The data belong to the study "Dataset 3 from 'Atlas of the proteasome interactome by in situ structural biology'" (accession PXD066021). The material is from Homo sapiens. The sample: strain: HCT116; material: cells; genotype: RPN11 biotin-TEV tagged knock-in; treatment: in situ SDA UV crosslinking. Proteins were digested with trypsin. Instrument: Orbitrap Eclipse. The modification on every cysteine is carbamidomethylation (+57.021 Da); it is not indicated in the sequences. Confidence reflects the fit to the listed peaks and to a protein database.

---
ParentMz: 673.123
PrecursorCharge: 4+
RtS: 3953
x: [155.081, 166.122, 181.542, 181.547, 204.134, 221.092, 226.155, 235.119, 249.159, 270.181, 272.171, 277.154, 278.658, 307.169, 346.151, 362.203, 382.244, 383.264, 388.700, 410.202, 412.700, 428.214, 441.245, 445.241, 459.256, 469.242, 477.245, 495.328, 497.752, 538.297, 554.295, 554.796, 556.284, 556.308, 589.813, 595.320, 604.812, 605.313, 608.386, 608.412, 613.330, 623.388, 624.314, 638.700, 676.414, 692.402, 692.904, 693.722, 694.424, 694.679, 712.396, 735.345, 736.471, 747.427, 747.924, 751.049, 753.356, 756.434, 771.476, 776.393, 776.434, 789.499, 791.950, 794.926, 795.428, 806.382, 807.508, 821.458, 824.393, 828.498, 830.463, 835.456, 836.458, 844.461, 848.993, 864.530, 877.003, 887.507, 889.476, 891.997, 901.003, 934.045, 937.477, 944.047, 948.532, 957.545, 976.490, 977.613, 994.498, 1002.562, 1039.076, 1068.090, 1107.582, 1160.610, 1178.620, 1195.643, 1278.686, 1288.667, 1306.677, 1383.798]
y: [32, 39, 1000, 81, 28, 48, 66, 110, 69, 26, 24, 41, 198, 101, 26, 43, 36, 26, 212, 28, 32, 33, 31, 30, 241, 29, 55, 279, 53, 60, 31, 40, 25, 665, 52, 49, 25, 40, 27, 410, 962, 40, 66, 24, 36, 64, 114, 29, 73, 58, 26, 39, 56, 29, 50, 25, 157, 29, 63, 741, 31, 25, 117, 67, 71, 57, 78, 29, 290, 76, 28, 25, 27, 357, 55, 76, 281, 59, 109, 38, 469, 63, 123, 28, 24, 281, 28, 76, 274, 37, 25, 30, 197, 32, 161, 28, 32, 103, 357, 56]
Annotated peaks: 155.081 [internal GP], 204.134 [y2], 221.092 [internal YG], 226.155 [internal PK], 235.119 [b2], 249.159 [internal LY-CO], 270.181 [internal GVL], 277.154 [internal LY], 278.658 [y6^2+], 307.169 [y7^2+], 346.151 [b3-H2O], 362.203 [y4], 382.244 [internal PKGV], 383.264 [internal GVLL], 388.700 [y8^2+], 410.202 [internal PPGTG], 412.700 [b7^2+], 441.245 [y5-H2O], 445.241 [y9^2+], 459.256 [y5], 469.242 [b8^2+], 477.245 [b4], 495.328 [internal PKGVL], 497.752 [b9^2+], 538.297 [y6-H2O], 554.295 [b10^2+], 554.796 [b10^2+ iso1], 556.308 [y6], 589.813 [b11^2+], 595.320 [y7-H2O], 608.412 [internal PKGVLL], 613.330 [y7], 624.314 [b5], 638.700 [b18^3+], 692.402 [y14^2+], 735.345 [b6-H2O], 747.427 [y15-H2O^2+], 747.924 [y15-NH3^2+], 753.356 [b6], 756.434 [y15^2+], 776.393 [y8], 791.950 [y16^2+], 794.926 [b15^2+], 795.428 [b15^2+ iso1], 806.382 [b7-H2O], 824.393 [b7], 835.456 [b16-H2O^2+], 844.461 [b16^2+], 877.003 [y18^2+], 889.476 [y9], 891.997 [b17-H2O^2+], 901.003 [b17^2+], 937.477 [b8], 948.532 [b18-H2O^2+], 957.545 [b18^2+], 976.490 [b9-H2O], 994.498 [b9], 1002.562 [y10], 1039.076 [b19^2+], 1107.582 [b10], 1160.610 [b11-H2O], 1178.620 [b11], 1278.686 [a12], 1288.667 [b12-H2O], 1306.677 [b12], 1383.798 [y14]
Top hit: HPELFEALGIAQPKGVLLYGPPGTGK, 0.99
Modified residues: none
Elemental formula: C126H197N31O34
Backbone bonds with an ion: 19 of 25
Protein: 26S proteasome regulatory subunit 8 (PSMC5, P62195)
Organism: Homo sapiens
Precursor neutral mass: 2688.463 Da
Order not fixed by the main ion series: H1-P2, E3-L4, P13-G15, G23-T24, G25-K26